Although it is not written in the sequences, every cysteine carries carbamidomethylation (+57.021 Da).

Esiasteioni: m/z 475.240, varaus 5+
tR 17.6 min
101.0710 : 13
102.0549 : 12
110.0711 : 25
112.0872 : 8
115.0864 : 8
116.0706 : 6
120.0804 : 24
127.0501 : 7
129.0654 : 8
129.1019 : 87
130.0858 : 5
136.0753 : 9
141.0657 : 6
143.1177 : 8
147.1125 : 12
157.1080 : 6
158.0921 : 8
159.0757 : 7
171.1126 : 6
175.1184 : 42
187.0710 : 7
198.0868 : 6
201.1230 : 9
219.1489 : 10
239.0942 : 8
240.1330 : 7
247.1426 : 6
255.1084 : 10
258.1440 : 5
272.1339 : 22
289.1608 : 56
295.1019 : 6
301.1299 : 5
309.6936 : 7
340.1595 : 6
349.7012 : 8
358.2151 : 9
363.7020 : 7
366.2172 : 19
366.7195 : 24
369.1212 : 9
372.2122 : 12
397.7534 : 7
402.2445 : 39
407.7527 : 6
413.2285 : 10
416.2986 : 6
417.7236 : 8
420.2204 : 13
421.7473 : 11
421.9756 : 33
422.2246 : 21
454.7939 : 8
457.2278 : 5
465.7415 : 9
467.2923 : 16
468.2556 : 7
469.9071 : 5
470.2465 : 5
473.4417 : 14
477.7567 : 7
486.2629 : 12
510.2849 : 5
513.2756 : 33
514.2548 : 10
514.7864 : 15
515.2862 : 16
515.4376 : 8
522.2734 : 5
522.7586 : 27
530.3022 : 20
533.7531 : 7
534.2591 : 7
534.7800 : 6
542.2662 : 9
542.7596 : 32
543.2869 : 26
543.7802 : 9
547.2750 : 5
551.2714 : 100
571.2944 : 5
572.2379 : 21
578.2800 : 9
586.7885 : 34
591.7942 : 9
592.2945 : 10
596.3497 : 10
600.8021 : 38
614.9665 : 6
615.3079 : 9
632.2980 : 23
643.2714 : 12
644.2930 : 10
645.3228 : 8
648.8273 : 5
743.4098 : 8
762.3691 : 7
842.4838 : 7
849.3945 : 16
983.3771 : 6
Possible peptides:
#1 KKTTHFVEGGDAGNREDQINR | almost certain, 99%
Mods: none; Backbone bonds with an ion: 16 of 20; Precursor neutral mass: 2371.164 Da
What each peak is:
m/z 551.2714: y9^2+
m/z 129.1019: b2^2+
m/z 289.1608: y2
m/z 175.1184: y1
m/z 402.2445: y3
m/z 600.8021: b11^2+
m/z 586.7885: y10^2+
m/z 513.2756: y4-17
m/z 542.7596: y9-17^2+
m/z 522.7586: y8^2+
m/z 543.2869: b10^2+
m/z 110.0711: immonium H
m/z 120.0804: immonium F
m/z 272.1339: y2-17
m/z 530.3022: y4
m/z 515.2862: b9^2+ isotope
m/z 514.7864: b9^2+
m/z 101.0710: immonium Q
m/z 486.2629: b8^2+
m/z 372.2122: b6^2+
m/z 102.0549: immonium E
m/z 421.7473: b7^2+
m/z 219.1489: internal FV-28
m/z 596.3497: b5
m/z 592.2945: b11-17^2+
m/z 413.2285: b7-17^2+
m/z 644.2930: y11^2+
m/z 514.2548: y8-17^2+
m/z 578.2800: y10-17^2+
m/z 591.7942: b11-18^2+
m/z 465.7415: y7^2+
m/z 542.2662: y9-18^2+
m/z 129.0654: internal AG
m/z 112.0872: immonium R-17
m/z 158.0921: y1-17
m/z 743.4098: b6
m/z 645.3228: y5
m/z 363.7020: b6-17^2+
m/z 842.4838: b7
m/z 159.0757: internal EG-28
m/z 468.2556: internal KTTH
m/z 477.7567: b8-17^2+
m/z 187.0710: internal EG
m/z 171.1126: b3-17^2+
m/z 247.1426: internal FV
m/z 614.9665: b17^3+
m/z 157.1080: y1-18
m/z 534.7800: b10-17^2+
m/z 340.1595: internal TTH
m/z 457.2278: y7-17^2+

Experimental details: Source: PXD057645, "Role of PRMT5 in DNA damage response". Organism: Homo sapiens. Proteins were proteolysed with trypsin. Instrument: Orbitrap Exploris 240, HCD.